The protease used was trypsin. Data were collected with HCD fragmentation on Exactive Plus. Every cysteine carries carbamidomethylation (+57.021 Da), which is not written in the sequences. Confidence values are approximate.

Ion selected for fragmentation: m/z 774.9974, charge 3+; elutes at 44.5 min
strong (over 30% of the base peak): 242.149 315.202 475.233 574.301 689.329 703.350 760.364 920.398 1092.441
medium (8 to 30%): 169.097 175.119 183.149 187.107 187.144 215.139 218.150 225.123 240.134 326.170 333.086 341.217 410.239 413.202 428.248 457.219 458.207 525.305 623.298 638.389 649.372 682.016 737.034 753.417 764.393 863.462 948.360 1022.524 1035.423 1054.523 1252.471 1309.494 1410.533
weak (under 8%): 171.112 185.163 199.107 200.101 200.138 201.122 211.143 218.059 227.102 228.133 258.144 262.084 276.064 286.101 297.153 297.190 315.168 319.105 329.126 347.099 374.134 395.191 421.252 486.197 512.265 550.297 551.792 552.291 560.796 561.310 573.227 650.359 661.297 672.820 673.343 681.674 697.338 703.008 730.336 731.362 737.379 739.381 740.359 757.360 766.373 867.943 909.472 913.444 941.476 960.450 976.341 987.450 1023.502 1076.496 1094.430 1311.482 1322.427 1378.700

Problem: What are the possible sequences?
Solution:
- IQVSPLDCTGCGN(+0.98)CADVCPAK: 0.99

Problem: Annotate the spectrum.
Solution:
169.10 int(PA)
183.15 int(PL-CO)
187.11 int(VS)
200.14 y2-H2O
201.12 y2-NH3
211.14 int(PL)
218.06 int(GC)
218.15 y2
225.12 b2-NH3
228.13 int(QV)
242.15 b2
262.08 int(CT)
276.06 int(DC)
297.15 int(QVS-H2O)
297.19 y3-H2O
315.17 int(QVS)
315.20 y3
319.11 int(CTG)
326.17 int(PLD)
329.13 int(CPA)
333.09 int(CGN(+0.98))
341.22 b3
347.10 int(N(+0.98)CA)
410.24 b4-H2O
413.20 int(SPLD)
428.25 b4
457.22 y4-H2O
458.21 y4-NH3
475.23 y4
525.31 b5
574.30 y5
638.39 b6
689.33 y6
753.42 b7
760.36 y7
913.44 b8
920.40 y8
948.36 y17^2+
1035.42 y9
1092.44 y10
1252.47 y11
1309.49 y12
1410.53 y13

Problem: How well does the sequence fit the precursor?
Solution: That is an error of -1.9 ppm, since the calculated m/z is 774.9989.

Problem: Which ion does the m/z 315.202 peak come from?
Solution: You are looking at y3 at m/z 315.202, which corresponds to the last 3 residues (PAK), charge 1+.